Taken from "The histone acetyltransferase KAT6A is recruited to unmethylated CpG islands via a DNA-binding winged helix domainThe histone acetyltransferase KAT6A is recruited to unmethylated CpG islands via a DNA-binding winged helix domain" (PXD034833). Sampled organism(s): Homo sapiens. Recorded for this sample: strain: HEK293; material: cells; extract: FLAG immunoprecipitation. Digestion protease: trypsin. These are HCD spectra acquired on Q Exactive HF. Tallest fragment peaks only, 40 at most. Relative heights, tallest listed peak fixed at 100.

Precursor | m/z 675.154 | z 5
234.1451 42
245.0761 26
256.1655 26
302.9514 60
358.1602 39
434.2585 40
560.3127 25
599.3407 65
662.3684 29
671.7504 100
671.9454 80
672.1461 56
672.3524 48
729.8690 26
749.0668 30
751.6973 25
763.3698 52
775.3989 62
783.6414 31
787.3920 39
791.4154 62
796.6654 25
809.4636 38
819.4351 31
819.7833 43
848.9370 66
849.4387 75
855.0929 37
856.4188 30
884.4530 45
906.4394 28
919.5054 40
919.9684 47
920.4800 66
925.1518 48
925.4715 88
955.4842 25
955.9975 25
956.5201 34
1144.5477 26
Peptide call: KLDELPIFKSEFITHDSHDSIKELDSLSK - 90%
Modifications: none
Molecular formula: C151H239N37O50
Theoretical neutral mass: 3370.7297 Da
Share of listed intensity explained: 55%
Bond coverage: 12 of 28
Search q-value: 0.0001
Protein match: Histone-lysine N-methyltransferase SETD2 (SETD2, Q9BYW2)
Residues: 629-657
Species: Homo sapiens
Precursor neutral mass: 3370.734 Da
Order taken from the database: K1-L5, P6-I7, F8-K9, S10-I13, T14-H15, S17-D19, S20-I21, L24-D25, S26-L27, S28-K29
Labelled peaks: 234.1451 [y2] | 245.0761 [int(DE)] | 358.1602 [int(LDE)] | 434.2585 [y4] | 560.3127 [y10++] | 599.3407 [b5] | 662.3684 [y6] | 671.7504 [precursor-NH3^5] | 671.9454 [precursor-NH3^5 isotope] | 672.1461 [precursor-NH3^5 2nd isotope] | 672.3524 [precursor-NH3^5 3rd isotope] | 729.8690 [y13++] | 751.6973 [b19+++] | 763.3698 [y20+++] | 787.3920 [y14++] | 791.4154 [y7] | 809.4636 [b7] | 855.0929 [y22+++] | 906.4394 [y16++] | 919.5054 [y8] | 925.1518 [y24+++] | 1144.5477 [y20++]